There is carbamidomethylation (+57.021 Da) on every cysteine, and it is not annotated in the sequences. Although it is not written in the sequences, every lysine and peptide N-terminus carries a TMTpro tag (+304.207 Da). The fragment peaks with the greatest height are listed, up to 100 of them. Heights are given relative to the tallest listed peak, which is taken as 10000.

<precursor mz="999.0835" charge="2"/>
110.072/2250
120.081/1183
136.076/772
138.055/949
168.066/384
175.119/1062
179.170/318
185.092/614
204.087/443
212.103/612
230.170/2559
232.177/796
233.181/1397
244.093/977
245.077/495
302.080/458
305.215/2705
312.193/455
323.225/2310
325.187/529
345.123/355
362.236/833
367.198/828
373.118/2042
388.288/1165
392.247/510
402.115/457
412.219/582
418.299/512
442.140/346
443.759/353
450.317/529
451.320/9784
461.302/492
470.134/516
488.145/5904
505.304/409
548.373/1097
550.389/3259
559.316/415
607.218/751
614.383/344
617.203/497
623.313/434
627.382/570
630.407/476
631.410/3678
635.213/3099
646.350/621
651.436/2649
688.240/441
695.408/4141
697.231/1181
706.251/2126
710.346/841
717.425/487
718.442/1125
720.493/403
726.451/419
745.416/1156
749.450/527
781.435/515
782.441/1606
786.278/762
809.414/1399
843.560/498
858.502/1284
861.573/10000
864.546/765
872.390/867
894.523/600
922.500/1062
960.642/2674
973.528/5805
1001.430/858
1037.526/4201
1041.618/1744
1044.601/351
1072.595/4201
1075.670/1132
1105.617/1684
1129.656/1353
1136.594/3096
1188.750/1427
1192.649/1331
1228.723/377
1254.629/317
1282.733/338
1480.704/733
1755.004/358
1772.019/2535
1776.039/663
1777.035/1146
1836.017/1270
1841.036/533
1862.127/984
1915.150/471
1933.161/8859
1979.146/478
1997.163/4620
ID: GM(+15.99)NSVLDVPLTVK, probability 99%
Mods: oxidation on M2; Precursor mass error: +0.0 ppm; Cleavages seen: 10 of 12; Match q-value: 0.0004; Protein: tRNA-dihydrouridine(47) synthase [NAD(P)(+)] (DUS3L, A0A9F3QS33); Neutral mass: 1996.152 Da; Order not fixed by the main ion series: M2-N3, P9-L10
Annotation: 305.215 is cleaved tag, 312.193 is int. PLT, 362.236 is b1, 451.320 is y1, 550.389 is y2, 559.316 is b3-CH4SO, 623.313 is b3, 646.350 is b4-CH4SO, 651.436 is y3, 710.346 is b4, 745.416 is b5-CH4SO, 809.414 is b5, 843.560 is y5-H2O, 858.502 is b6-CH4SO, 861.573 is y5, 922.500 is b6, 960.642 is y6, 973.528 is b7-CH4SO, 1037.526 is b7, 1072.595 is b8-CH4SO, 1075.670 is y7, 1136.594 is b8, 1188.750 is y8, 1282.733 is b10-CH4SO, 1997.163 is precursor

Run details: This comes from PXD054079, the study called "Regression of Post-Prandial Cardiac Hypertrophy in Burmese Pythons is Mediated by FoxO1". Biological source: Python bivittatus. Conditions of this sample: material: heart ventricle tissue; mixed: pooled feeding timepoints (TMT multiplex). The digest was prepared with trypsin. The peptides were measured on Q Exactive HF-X. Where isotope peaks gave a fragment's charge, it was converted to its singly charged m/z.